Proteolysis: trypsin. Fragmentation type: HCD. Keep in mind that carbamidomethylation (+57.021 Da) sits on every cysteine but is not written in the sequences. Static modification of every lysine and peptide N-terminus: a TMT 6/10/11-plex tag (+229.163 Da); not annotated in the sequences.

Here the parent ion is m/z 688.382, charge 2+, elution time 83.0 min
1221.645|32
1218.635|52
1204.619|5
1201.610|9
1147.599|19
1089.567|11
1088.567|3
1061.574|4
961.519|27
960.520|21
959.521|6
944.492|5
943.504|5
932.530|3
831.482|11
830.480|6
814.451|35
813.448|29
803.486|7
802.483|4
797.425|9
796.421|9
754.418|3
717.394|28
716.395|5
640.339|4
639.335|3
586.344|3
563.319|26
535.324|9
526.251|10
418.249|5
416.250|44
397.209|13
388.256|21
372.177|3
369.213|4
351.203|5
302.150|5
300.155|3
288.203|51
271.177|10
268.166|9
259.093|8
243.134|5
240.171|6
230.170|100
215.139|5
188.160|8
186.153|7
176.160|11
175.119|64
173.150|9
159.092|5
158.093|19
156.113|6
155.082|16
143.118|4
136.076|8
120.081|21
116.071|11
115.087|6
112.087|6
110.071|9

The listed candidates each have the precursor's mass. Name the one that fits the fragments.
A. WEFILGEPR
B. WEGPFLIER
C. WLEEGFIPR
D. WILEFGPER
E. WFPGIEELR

E

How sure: 99%
Ions assigned: 112.087 is immonium R-NH3, 120.081 is immonium F, 155.082 is PG internal, 158.093 is y1-NH3, 159.092 is immonium W, 175.119 is y1, 215.139 is IE-CO internal, 230.170 is cleaved tag, 243.134 is IE internal, 259.093 is EE internal, 268.166 is PGI internal, 271.177 is y2-NH3, 288.203 is y2, 300.155 is GIE internal, 302.150 is FPG internal, 372.177 is IEE internal, 388.256 is a1, 397.209 is PGIE internal, 416.250 is b1, 526.251 is PGIEE internal, 535.324 is a2, 563.319 is b2, 639.335 is PGIEEL internal, 716.395 is y6, 717.394 is b4, 796.421 is y7-NH3, 802.483 is a5, 813.448 is y7, 830.480 is b5, 959.521 is b6, 960.520 is y8, 1088.567 is b7